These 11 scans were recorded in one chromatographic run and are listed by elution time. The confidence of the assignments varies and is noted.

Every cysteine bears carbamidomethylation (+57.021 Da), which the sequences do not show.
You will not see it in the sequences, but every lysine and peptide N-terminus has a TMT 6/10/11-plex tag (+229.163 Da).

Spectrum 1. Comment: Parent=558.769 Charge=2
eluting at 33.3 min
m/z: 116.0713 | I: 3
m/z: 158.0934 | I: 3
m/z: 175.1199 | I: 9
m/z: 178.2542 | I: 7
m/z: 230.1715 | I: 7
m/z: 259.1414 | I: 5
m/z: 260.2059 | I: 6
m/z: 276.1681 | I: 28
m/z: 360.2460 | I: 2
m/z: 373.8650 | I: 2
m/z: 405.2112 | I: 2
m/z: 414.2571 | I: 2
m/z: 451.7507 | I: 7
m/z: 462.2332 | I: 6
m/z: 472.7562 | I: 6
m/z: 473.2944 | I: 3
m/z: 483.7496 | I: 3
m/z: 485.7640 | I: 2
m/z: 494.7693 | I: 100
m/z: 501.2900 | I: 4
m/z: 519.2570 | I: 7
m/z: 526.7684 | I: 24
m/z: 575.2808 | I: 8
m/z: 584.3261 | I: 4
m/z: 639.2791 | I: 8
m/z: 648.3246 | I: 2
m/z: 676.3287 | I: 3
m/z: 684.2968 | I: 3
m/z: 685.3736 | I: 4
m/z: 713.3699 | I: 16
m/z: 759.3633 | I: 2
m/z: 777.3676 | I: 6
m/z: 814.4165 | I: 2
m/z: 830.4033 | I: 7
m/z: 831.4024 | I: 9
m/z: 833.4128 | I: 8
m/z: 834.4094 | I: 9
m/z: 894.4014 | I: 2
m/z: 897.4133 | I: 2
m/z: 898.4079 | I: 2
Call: M(ox)TSM(ox)ETR
Probability: 80%
Other contenders: other (confidence 20%)
Marked peaks: 158.0934 = y1-NH3 | 175.1199 = y1 | 230.1715 = cleaved tag | 259.1414 = y2-NH3 | 276.1681 = y2 | 405.2112 = y3 | 414.2571 = b2-CH4SO | 501.2900 = b3-CH4SO | 526.7684 = prec-CH4SO 2+ | 575.2808 = y5-CH4SO | 639.2791 = y5 | 648.3246 = b4-CH4SO | 676.3287 = y6-CH4SO | 777.3676 = b5-CH4SO

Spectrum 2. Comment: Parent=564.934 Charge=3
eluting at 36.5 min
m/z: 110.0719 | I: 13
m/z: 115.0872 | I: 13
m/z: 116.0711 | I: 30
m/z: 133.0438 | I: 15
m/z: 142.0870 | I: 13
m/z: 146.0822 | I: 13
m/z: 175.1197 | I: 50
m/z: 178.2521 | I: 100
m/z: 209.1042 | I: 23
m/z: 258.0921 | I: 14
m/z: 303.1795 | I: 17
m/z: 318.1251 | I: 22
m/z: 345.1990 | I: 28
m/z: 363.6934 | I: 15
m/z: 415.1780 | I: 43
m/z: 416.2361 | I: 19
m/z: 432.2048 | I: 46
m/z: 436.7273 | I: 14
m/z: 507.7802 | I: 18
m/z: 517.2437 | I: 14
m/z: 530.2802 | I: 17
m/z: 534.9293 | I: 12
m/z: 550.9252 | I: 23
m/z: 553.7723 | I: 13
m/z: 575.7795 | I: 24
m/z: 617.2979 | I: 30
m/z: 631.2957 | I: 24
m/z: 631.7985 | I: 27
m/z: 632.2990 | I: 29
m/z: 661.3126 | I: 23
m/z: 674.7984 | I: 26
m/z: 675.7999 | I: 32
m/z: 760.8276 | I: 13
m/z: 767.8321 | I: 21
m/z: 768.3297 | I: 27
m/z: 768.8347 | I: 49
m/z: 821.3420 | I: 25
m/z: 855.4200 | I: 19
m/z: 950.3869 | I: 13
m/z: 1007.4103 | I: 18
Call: DANRGECTQPCR
Probability: 99%
Modified residues: only the fixed ones
Molecular formula: C62[13C]4H110N23[15N]O24S2
Theoretical neutral mass: 1691.7671 Da
Order not fixed by the main ion series: T8-Q9, P10-C11
Marked peaks: 133.0438 = immonium C(cam) | 175.1197 = y1 | 258.0921 = internal-PC | 318.1251 = y2-NH3 | 345.1990 = b1 | 363.6934 = b5-NH3 2+ | 415.1780 = y3-NH3 | 416.2361 = b2 | 432.2048 = y3 | 436.7273 = b6 2+ | 530.2802 = b3 | 631.2957 = b9 2+ | 631.7985 = b9 2+ M+1 | 632.2990 = b9 2+ M+2 | 661.3126 = y5 | 674.7984 = y11 2+ | 821.3420 = y6 | 855.4200 = b6-NH3 | 950.3869 = y7 | 1007.4103 = y8

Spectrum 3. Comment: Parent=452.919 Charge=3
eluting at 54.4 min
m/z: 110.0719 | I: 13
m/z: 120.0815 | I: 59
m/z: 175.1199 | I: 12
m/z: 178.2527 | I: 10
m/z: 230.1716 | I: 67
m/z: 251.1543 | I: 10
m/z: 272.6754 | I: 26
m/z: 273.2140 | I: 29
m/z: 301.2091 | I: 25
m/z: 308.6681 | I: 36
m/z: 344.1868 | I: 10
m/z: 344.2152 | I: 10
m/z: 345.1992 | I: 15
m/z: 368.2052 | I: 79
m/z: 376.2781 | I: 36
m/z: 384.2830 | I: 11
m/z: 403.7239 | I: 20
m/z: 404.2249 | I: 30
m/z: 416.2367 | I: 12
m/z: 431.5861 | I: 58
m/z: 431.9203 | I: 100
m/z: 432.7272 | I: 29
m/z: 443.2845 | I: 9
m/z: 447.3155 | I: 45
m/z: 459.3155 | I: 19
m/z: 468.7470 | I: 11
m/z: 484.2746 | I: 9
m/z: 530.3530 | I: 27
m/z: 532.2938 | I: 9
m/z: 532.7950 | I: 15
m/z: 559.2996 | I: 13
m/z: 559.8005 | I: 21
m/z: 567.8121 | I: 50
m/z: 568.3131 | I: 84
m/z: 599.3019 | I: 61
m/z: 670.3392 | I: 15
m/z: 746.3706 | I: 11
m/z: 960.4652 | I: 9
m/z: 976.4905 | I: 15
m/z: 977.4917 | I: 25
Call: no peptide assigned

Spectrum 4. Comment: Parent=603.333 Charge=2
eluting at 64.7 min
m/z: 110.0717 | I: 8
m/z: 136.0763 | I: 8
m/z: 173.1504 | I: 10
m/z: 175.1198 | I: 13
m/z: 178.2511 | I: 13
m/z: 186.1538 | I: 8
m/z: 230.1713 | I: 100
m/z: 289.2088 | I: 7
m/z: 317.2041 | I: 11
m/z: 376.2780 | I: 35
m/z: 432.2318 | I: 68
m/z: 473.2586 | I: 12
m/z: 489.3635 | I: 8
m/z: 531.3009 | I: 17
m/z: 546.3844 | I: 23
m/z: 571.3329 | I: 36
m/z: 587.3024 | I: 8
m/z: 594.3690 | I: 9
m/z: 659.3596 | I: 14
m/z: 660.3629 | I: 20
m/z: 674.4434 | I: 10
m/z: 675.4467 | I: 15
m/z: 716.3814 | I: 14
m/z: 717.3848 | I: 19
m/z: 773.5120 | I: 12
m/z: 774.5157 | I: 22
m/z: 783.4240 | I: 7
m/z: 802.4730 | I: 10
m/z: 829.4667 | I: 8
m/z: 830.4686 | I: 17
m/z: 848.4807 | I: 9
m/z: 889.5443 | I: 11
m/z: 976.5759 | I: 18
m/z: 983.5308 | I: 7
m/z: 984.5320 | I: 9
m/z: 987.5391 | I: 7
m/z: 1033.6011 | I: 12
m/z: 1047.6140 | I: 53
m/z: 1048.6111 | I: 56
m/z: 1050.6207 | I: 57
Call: NELM(ox)NAIR
Probability: 30%
Other contenders: other (confidence 70%)
Marked peaks: 175.1198 = y1 | 230.1713 = cleaved tag | 473.2586 = b2 | 571.3329 = prec-CH4SO 2+ | 716.3814 = y6-NH3 | 783.4240 = b5-CH4SO
Likely also present: SDVQGLK [z=2] - 376.2780 = y1 | 432.2318 = b2 | 489.3635 = y2 | 531.3009 = b3 | 546.3844 = y3 | 659.3596 = b4 | 674.4434 = y4 | 773.5120 = y5 | 829.4667 = b6

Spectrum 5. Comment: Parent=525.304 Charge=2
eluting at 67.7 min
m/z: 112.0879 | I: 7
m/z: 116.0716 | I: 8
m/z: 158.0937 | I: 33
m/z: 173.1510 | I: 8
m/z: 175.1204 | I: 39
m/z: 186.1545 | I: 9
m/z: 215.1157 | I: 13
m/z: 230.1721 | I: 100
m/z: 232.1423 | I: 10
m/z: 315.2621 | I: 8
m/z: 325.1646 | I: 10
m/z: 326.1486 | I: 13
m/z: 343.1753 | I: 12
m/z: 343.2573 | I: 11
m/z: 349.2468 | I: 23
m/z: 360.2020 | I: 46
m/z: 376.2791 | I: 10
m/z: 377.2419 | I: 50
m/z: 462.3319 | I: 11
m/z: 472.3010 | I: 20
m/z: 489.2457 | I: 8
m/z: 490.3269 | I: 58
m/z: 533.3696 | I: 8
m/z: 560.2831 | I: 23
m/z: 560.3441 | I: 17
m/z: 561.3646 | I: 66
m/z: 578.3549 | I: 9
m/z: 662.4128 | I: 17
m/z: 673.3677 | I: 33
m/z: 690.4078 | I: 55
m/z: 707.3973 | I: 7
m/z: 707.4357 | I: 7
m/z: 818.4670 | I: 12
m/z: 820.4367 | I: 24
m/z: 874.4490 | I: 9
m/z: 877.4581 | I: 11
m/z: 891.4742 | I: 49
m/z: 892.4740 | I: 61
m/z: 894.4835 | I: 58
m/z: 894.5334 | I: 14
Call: unidentified

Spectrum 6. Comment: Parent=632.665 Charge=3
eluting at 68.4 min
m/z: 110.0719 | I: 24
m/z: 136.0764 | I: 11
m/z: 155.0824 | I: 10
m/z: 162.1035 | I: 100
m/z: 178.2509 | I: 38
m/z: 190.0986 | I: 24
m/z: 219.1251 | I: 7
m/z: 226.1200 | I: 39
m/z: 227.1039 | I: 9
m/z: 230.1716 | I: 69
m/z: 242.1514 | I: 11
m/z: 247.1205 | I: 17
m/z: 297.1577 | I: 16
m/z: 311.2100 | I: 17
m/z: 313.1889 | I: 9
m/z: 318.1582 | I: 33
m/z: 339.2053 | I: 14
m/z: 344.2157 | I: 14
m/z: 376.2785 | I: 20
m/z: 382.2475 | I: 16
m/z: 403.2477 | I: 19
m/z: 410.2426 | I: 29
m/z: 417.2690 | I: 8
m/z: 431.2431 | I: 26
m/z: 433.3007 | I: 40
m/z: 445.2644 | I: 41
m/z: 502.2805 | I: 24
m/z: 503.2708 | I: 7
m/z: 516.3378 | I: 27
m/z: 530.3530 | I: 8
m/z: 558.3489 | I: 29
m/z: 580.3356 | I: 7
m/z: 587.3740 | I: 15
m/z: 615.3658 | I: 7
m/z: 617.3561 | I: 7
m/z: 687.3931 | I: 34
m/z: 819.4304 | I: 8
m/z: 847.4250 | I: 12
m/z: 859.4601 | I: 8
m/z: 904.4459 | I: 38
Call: NTIECGINNAM(ox)GK
Probability: 99%
Modified residues: oxidation on M11
Molecular formula: C72[13C]8H136N20[15N]2O26S2
Theoretical neutral mass: 1894.9647 Da
Order not fixed by the main ion series: I7-A10
Marked peaks: 230.1716 = cleaved tag | 344.2157 = b1 | 376.2785 = y1 | 417.2690 = a2 | 433.3007 = y2 | 445.2644 = b2 | 516.3378 = y3-CH4SO | 530.3530 = a3 | 558.3489 = b3 | 580.3356 = y3 | 587.3740 = y4-CH4SO | 687.3931 = b4 | 819.4304 = a5 | 847.4250 = b5 | 904.4459 = b6

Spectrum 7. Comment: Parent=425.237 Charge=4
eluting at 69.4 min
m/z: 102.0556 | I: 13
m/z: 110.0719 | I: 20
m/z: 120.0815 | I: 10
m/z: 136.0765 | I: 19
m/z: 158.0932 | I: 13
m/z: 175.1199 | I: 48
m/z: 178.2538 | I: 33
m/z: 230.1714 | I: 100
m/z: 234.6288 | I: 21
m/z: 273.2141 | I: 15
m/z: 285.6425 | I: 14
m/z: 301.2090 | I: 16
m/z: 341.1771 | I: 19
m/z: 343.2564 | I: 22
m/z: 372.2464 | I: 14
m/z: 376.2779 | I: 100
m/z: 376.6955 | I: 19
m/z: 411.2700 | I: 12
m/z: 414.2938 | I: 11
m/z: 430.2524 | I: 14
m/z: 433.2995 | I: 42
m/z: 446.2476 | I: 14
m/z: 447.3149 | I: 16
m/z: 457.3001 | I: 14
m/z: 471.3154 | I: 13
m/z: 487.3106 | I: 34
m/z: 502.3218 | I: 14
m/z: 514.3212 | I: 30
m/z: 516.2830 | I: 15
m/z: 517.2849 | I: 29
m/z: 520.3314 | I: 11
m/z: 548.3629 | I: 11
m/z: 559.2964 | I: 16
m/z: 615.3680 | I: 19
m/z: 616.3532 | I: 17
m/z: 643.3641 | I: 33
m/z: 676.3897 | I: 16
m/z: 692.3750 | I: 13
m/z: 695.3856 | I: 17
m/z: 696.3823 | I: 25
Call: unidentified

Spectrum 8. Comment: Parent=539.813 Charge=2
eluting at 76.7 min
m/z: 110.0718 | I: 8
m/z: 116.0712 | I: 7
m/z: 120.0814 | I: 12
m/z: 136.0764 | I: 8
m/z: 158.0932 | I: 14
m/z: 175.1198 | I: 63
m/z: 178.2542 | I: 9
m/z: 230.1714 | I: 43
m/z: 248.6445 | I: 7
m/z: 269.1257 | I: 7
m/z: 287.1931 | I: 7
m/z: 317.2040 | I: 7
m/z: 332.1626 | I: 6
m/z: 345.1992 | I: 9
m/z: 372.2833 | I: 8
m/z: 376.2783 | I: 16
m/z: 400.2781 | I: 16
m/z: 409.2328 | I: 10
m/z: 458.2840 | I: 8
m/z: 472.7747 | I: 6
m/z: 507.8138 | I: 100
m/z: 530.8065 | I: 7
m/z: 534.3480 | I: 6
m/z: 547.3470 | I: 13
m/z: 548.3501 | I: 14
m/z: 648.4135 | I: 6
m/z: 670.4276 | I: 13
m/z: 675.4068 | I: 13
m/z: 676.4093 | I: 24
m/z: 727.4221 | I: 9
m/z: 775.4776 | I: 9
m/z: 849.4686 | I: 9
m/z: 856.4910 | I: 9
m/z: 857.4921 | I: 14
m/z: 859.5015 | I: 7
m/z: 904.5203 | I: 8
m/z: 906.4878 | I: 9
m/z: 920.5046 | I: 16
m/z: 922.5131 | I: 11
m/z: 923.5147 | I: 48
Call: DLM(ox)VSLR
Probability: 30%
Other contenders: other (confidence 70%)
Marked peaks: 158.0932 = y1-NH3 | 175.1198 = y1 | 230.1714 = cleaved tag | 317.2040 = a1 | 345.1992 = b1 | 458.2840 = b2 | 507.8138 = prec-CH4SO 2+ | 530.8065 = prec-H2O 2+ | 670.4276 = y6-CH4SO | 727.4221 = b5-CH4SO

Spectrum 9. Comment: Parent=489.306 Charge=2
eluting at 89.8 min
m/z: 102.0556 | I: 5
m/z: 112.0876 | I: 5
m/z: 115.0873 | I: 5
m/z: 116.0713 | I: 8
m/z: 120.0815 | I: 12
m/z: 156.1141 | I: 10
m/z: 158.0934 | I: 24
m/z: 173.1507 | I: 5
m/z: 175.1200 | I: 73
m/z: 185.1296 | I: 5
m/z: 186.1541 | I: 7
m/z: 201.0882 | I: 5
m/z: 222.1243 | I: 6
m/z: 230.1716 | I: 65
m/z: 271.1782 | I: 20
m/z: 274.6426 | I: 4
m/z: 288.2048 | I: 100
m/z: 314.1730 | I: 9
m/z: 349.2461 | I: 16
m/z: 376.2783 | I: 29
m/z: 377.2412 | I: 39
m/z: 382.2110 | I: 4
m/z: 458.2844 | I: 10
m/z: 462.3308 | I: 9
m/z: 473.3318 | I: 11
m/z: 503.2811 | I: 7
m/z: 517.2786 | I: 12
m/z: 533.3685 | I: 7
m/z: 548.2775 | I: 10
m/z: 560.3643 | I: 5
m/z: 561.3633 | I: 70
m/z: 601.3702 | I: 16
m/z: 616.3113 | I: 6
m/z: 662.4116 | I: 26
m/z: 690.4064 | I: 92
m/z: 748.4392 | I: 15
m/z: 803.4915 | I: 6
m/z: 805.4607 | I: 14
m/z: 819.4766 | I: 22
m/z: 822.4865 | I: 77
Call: no confident match

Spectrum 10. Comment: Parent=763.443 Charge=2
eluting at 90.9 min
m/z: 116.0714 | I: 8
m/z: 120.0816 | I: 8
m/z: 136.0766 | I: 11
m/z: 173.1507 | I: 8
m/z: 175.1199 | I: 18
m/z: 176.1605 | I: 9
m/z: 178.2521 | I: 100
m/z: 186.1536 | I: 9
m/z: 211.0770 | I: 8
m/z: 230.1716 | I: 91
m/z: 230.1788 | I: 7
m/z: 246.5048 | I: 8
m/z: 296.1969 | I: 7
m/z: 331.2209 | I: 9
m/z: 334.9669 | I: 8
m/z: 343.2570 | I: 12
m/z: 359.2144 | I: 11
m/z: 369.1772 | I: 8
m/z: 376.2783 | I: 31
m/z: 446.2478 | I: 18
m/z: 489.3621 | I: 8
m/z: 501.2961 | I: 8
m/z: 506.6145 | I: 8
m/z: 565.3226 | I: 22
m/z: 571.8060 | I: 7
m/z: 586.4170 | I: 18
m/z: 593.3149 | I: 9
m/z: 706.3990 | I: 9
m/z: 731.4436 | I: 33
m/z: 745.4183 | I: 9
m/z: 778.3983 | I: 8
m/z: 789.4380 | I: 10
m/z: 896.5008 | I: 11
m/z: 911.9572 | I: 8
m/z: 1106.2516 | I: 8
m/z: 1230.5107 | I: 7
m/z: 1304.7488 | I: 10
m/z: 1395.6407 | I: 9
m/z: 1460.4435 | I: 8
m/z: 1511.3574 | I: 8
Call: ESFLM(ox)SPIK
Probability: 95%
Modified residues: oxidation on M5
Molecular formula: C64[13C]8H118N12[15N]2O19S
Theoretical neutral mass: 1524.8627 Da
Order not fixed by the main ion series: M5-S6
Marked peaks: 120.0816 = immonium F | 230.1716 = cleaved tag | 331.2209 = a1 | 359.2144 = b1 | 376.2783 = y1 | 446.2478 = b2 | 489.3621 = y2 | 565.3226 = a3 | 586.4170 = y3 | 593.3149 = b3 | 706.3990 = b4 | 731.4436 = prec-CH4SO 2+ | 789.4380 = b5-CH4SO

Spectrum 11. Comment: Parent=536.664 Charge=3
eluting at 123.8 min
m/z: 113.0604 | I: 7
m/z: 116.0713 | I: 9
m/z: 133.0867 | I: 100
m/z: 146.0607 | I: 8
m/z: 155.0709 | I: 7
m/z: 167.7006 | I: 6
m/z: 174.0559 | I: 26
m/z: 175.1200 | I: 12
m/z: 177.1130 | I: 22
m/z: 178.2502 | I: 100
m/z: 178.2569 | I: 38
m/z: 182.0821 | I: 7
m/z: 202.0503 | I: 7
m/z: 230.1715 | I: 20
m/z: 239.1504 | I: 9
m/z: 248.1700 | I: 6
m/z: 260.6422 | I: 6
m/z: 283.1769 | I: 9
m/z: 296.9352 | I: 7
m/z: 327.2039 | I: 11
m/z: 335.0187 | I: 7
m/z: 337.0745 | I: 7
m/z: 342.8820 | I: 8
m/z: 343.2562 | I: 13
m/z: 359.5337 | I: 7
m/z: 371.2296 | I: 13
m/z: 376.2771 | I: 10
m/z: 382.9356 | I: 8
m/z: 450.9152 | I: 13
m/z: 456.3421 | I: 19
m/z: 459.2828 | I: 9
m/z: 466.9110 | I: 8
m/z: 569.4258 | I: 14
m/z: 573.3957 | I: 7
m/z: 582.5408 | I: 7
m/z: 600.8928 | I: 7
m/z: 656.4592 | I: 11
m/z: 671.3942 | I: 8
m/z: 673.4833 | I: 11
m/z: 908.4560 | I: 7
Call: none found

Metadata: The analysed material came from Desulfitobacterium hafniense DCB-2. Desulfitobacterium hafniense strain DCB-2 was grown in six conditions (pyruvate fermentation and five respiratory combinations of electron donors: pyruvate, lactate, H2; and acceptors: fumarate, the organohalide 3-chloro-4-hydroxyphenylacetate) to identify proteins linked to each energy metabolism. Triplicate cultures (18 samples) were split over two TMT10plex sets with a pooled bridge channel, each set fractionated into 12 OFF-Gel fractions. Sample conditions: strain: DCB-2; material: cells; extract: OFF-Gel peptide fraction; fraction: 07. Enzyme: trypsin. The spectra come from Orbitrap Fusion Lumos, and fragmentation was by HCD.